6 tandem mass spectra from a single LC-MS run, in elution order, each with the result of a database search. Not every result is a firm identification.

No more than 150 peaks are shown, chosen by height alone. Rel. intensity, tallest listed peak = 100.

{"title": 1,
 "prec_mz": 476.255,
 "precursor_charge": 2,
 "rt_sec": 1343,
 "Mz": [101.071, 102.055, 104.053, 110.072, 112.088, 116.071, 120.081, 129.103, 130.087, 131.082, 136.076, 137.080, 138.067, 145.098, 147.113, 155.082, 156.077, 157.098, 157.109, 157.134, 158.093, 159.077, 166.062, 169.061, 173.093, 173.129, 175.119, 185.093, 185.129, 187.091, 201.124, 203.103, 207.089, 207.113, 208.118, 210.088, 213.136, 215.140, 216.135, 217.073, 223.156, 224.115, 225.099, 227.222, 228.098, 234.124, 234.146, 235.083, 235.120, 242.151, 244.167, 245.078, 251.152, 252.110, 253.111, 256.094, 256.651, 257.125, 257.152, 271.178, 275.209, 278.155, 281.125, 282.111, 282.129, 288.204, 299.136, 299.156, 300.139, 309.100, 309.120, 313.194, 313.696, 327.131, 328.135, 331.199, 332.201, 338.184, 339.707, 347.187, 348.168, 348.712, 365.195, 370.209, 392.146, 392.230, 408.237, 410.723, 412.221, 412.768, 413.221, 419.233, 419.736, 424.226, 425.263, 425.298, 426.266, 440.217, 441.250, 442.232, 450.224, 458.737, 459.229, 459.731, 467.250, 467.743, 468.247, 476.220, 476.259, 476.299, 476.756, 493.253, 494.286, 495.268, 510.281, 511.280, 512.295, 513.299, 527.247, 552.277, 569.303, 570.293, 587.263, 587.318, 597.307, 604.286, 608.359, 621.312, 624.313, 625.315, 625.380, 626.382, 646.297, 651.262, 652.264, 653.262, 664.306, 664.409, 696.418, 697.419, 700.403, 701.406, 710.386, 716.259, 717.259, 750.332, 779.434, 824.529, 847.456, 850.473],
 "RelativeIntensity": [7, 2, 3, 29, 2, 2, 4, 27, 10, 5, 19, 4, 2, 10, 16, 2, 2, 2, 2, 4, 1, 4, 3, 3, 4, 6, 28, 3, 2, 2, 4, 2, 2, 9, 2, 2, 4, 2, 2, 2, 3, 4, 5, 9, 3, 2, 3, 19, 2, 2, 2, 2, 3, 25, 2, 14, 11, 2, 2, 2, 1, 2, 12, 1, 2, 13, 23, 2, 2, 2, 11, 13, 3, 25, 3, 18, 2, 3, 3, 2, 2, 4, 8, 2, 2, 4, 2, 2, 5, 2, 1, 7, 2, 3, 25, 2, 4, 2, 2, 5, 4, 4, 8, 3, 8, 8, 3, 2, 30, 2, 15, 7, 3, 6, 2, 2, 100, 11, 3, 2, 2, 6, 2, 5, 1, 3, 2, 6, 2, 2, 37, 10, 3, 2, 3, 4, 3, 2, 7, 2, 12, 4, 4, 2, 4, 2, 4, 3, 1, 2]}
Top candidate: not identified

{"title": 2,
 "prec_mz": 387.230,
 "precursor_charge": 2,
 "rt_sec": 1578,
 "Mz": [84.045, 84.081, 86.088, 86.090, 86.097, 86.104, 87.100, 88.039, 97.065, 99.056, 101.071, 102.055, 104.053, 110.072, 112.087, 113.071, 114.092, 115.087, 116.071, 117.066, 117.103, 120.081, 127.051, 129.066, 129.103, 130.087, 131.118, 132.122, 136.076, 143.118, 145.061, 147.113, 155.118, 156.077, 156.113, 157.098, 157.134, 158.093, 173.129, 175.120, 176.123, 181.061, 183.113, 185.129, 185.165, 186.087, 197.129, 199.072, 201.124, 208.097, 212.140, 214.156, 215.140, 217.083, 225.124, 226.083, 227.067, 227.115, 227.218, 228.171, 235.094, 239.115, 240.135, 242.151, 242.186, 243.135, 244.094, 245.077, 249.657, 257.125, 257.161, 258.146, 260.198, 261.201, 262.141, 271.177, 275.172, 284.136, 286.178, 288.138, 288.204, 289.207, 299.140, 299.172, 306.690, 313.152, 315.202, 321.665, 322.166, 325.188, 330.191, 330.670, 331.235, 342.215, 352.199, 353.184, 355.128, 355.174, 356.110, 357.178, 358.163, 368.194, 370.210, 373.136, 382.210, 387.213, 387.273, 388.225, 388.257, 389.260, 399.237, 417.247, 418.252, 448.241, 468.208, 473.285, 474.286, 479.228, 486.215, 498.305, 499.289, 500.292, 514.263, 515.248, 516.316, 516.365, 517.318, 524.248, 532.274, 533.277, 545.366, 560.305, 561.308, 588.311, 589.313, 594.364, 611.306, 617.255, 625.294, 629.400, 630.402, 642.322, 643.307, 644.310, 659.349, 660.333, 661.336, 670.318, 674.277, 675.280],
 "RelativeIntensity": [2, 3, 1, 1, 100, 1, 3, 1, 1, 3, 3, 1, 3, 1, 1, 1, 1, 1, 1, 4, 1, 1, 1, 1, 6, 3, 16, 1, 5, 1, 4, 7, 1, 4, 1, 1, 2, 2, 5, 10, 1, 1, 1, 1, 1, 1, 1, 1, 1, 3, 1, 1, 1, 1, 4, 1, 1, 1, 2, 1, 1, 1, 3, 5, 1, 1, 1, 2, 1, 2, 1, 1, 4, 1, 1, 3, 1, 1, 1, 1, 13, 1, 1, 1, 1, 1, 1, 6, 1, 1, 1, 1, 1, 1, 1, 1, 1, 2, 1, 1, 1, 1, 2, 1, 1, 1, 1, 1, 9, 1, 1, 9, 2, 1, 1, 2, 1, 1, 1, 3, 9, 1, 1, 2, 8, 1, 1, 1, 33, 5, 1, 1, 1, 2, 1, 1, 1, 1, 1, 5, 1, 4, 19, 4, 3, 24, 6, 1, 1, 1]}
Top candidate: GSLQGALK
Estimated confidence: low
Ion assignments: y1 147.113, y2 260.198, y3 331.235, y5 516.316, y6 629.400, y6 2+ 315.202, b2 145.061, b3 258.146, b6 514.263, y1-H2O 129.103, y1-NH3 130.087, y2-H2O 242.186, y5-NH3 499.289, y6-NH3 2+ 306.690, b2-H2O 127.051, b3-H2O 240.135, b4-H2O 368.194, a2 117.066, internal GAL 242.151, internal QGA 257.125, internal LQG 299.172, internal LQGA 370.210, Imm-Q-NH3 84.045, Imm-K-NH3 84.081, Imm-L/I 86.097, Imm-Q 101.071, Imm-L/I 13C 87.100, y2 13C 261.201, y5-NH3 13C 500.292, y5 13C 517.318, y6 13C 630.402

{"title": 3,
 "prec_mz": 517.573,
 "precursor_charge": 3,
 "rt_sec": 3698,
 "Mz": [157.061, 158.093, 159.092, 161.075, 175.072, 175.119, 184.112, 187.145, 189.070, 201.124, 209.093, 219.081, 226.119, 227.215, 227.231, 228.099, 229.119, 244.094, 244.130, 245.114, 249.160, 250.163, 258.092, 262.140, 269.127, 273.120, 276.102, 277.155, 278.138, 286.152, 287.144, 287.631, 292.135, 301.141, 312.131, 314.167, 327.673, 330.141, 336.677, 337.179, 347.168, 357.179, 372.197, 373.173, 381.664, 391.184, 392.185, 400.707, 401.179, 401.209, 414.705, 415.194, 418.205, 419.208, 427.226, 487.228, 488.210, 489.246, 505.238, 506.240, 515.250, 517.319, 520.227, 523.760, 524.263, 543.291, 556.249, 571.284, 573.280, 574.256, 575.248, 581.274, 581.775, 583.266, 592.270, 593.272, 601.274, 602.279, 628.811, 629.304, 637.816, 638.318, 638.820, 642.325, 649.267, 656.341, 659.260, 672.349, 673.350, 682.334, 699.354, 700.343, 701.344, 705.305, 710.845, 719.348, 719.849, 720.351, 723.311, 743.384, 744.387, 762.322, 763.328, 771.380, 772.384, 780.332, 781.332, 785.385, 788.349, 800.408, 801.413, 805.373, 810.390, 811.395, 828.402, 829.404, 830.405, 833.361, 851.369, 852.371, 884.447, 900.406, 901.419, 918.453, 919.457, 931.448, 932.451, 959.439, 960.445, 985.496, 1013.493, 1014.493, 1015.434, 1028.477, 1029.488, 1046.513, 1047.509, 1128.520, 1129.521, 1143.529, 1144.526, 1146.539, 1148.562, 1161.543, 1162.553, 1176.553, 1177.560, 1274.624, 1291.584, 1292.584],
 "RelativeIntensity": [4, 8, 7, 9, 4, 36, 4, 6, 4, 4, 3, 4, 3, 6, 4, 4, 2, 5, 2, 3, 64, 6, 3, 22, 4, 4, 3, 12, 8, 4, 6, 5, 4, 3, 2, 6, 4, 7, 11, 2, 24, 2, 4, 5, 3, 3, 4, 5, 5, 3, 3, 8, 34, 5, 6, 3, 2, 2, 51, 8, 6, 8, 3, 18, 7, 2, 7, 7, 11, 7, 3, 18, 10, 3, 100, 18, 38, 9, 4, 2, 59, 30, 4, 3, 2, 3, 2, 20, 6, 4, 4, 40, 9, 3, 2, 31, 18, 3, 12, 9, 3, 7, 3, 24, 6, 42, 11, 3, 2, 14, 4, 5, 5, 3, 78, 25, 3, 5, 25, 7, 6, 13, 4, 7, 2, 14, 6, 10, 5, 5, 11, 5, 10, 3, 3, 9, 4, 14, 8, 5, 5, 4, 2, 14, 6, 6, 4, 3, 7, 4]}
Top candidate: not identified
Seems to contain ions of: LYLDQLREEEDK, 3+, precursor 517.60. Ions: y2 262.140, b2 277.155, y3 391.184, y4 520.227, y5 649.267, y6 805.373, y7 918.453, y8 1046.513, y9 1161.543, y10 1274.624

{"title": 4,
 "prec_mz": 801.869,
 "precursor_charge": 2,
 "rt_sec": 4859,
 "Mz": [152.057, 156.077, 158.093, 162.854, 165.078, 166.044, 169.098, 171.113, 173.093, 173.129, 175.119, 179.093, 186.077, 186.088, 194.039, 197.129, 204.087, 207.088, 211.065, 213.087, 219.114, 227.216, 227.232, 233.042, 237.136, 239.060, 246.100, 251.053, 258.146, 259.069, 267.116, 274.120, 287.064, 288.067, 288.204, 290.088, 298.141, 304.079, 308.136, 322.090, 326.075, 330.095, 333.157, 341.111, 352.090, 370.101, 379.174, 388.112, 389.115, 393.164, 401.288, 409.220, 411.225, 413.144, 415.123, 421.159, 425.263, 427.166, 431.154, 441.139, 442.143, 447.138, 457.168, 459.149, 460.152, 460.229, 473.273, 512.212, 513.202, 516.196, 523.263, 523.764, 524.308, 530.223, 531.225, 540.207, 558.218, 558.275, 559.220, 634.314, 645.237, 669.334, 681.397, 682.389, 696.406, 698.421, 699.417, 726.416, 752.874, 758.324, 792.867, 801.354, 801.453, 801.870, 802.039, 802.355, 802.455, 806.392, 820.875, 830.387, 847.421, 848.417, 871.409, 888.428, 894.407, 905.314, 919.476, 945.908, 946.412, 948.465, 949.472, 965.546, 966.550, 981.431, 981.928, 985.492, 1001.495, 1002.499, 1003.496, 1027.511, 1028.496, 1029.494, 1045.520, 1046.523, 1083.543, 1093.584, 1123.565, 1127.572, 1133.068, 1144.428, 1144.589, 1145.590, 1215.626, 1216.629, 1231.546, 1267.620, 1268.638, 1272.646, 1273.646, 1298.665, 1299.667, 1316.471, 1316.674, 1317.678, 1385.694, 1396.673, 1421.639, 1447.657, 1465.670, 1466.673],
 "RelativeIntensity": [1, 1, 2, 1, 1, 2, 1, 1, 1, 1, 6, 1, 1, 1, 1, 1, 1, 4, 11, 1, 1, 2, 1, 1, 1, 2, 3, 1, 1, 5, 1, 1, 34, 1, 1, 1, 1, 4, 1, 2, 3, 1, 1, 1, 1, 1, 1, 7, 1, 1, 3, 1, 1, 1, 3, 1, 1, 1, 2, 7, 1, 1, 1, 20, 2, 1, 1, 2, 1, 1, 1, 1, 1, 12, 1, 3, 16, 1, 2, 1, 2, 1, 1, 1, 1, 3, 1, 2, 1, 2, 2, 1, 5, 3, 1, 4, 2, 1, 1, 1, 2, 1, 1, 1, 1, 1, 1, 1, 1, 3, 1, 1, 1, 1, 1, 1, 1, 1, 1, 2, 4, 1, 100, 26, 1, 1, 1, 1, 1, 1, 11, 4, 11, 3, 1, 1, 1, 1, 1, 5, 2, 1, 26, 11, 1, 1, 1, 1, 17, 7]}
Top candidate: no peptide assigned

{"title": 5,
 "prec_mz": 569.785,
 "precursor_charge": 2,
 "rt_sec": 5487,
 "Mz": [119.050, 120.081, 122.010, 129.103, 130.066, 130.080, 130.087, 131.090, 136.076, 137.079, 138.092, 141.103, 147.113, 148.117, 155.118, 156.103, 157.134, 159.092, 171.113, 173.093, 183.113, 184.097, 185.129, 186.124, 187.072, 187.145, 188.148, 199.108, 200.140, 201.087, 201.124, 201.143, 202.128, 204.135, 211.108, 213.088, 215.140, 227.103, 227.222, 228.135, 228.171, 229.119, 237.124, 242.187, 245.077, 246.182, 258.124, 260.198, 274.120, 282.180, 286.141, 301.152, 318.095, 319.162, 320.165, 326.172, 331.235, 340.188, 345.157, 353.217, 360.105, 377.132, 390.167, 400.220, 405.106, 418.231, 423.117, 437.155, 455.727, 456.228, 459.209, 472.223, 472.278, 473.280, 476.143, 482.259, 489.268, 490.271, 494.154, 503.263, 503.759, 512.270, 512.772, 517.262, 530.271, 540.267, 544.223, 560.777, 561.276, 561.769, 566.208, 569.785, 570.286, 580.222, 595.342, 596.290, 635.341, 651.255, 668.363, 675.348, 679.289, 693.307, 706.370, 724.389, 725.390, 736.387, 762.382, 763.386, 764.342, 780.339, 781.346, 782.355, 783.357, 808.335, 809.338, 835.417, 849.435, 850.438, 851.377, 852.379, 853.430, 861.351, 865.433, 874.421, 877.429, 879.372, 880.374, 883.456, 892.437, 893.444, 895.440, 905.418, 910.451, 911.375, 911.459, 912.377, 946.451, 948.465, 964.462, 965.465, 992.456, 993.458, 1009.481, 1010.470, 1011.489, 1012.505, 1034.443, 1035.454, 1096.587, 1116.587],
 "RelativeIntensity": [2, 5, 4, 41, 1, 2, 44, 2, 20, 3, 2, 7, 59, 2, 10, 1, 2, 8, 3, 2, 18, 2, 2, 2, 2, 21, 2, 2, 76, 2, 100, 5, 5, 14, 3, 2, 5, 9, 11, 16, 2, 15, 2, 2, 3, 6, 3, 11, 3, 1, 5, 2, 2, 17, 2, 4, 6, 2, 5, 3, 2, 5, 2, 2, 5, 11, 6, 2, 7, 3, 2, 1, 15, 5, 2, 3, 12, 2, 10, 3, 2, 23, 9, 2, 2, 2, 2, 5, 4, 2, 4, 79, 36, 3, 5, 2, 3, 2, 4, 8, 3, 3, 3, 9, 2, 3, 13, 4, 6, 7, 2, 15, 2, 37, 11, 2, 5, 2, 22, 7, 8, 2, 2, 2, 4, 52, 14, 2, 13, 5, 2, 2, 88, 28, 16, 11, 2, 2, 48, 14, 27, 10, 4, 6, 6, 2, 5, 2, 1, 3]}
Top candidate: no reliable match

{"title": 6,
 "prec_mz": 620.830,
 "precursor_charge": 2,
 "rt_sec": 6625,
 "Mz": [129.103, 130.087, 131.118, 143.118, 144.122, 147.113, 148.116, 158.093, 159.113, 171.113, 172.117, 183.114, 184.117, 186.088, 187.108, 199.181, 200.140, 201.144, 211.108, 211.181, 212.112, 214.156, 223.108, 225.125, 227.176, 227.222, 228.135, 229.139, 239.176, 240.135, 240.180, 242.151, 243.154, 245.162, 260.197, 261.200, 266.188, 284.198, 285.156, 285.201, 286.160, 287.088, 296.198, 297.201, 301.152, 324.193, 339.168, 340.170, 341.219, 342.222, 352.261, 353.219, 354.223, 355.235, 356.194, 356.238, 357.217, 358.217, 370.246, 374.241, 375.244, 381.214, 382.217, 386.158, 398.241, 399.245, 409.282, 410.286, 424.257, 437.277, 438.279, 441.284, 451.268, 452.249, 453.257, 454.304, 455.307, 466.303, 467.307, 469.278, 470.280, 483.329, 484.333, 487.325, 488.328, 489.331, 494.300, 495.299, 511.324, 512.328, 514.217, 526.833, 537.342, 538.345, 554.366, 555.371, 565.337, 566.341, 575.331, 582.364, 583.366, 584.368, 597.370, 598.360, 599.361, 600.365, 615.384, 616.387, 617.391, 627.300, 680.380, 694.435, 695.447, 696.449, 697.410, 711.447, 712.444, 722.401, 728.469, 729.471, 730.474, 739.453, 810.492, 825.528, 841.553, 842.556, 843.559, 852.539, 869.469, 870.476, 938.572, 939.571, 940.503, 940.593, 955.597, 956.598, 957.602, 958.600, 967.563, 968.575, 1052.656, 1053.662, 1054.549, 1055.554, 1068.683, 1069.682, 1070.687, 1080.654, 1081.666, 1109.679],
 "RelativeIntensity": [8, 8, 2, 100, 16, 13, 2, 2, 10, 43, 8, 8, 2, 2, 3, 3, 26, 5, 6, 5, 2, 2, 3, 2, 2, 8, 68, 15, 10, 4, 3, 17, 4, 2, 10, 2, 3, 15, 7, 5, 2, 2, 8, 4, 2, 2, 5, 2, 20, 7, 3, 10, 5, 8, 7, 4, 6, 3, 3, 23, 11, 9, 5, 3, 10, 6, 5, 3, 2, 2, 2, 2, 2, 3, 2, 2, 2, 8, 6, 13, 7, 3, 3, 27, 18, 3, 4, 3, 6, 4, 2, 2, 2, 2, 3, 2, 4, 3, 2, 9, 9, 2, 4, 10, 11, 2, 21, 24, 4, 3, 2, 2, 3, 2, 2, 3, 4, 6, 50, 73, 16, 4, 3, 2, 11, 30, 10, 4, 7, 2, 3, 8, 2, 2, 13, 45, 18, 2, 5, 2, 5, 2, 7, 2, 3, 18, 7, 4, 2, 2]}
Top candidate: SVNAFFTWLR
Estimated confidence: very low
Ion assignments: y4 575.331, y5 722.401, y6 869.469, y7 940.503, y8 1054.549, b2 187.108, b3 301.152, y1-NH3 158.093, a2 159.113, y6 13C 870.476, y8 13C 1055.554
Probably co-isolated: GILNILQLNLK, 2+, precursor 619.90. Ions: y1 147.113, b2 171.113, y2 260.197, b3 284.198, y3 374.241, b4 398.241, y4 487.325, b5 511.324, y5 615.384, y6 728.469, y7 841.553, y8 955.597, y9 1068.683

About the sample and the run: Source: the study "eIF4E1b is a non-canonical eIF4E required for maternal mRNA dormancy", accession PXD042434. Taxonomy: Danio rerio. The study asks how the germline-specific cap-binding protein eIF4E1b stores and represses maternal mRNAs in zebrafish. Interaction partners were identified by anti-GFP immunoprecipitation with mass spectrometry from oocytes and embryos expressing GFP-tagged eIF4E1b or eIF4E1c, with wild-type lysates as bead controls. TMT proteomics of embryo stages and proteomics of mutant gonads were also performed. Proteins were cut into peptides with trypsin. Fragmentation | HCD.